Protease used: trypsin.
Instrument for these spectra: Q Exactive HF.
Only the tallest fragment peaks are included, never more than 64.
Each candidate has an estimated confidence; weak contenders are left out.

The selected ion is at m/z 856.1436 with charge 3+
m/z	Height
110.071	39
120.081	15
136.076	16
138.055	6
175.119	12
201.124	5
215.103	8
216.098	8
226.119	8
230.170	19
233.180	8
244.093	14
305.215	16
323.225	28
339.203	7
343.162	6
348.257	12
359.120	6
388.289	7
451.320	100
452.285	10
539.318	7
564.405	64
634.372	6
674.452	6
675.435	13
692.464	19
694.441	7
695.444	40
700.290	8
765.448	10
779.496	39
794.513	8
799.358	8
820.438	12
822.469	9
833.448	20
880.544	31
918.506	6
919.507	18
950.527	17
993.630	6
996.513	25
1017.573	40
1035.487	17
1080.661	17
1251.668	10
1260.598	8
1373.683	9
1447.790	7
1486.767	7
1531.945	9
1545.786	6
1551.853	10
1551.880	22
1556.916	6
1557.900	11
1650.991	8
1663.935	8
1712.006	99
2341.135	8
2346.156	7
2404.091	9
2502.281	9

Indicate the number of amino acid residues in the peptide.
The peptide has 20 residues.

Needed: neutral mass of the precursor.
Result 2565.409 Da; calc: (m/z − 1.00728) × 3.

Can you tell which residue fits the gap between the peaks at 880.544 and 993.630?
The gap comes to 113.086. The residue that fits is leucine or isoleucine (L/I), residue mass 113.084.

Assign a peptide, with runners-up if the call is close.
#1 VDQDQNVVHPQLLSLTSQLK(tmtpro) (prob. 0.99)

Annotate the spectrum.
110.071 -> immonium H; 215.103 -> b2; 305.215 -> cleaved tag; 339.203 -> internal PQL; 343.162 -> b3; 359.120 -> internal DQD; 451.320 -> y1; 452.285 -> internal PQLL; 539.318 -> internal PQLLS; 564.405 -> y2; 674.452 -> y3-H2O; 675.435 -> y3-NH3; 692.464 -> y3; 700.290 -> b6; 779.496 -> y4; 799.358 -> b7; 880.544 -> y5; 993.630 -> y6; 1035.487 -> b9; 1080.661 -> y7; 1260.598 -> b11; 1373.683 -> b12; 1486.767 -> b13; 1531.945 -> y11; 1650.991 -> y12-H2O

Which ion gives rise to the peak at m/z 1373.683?
Ion b12 is the peak at m/z 1373.683: the first 12 residues (VDQDQNVVHPQL), charge 1+.

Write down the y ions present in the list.
y1, y2, y3, y4, y5, y6, y7 and y11.